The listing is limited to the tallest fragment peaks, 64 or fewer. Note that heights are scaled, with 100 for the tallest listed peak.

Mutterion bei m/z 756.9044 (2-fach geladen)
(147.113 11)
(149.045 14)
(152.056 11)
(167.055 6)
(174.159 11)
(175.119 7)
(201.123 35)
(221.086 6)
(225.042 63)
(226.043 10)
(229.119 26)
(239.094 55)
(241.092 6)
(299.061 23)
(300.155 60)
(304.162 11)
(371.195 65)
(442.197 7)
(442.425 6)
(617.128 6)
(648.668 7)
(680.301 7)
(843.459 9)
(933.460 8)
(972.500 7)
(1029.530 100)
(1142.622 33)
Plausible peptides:
#1 DIAAIGEQVAQIER: 99%
PTMs: none
Molecular formula: C64H109N19O23
Theoretical neutral mass: 1511.7944 Da
Precursor mass error: -0.1 ppm
Matched intensity: 58%
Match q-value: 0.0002
Protein match: Spectrin beta chain (unc-70, E0AHA7)
Position in protein: 1911-1924
Species: Caenorhabditis elegans
Precursor neutral mass: 1511.794 Da
Stretches of unproven order: D1-I2, Q8-I12
Assignments: y9 (1029.53), b4 (371.20), b3 (300.16), a2 (201.12), y10 (1142.62), b2 (229.12), y2 (304.16), y7 (843.46), y8 (972.50), y1 (175.12)

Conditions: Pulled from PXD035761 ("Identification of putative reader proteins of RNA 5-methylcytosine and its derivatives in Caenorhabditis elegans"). The sample was sourced from Caenorhabditis elegans. The sample: material: whole worm lysate, RNA bait pulldown; time: gravid adult; medium: NGM plates with E. coli HB101. The enzyme used for digestion was trypsin. Instrument | Q Exactive. Fragment peaks have been charge-reduced to 1+ wherever their charge could be determined.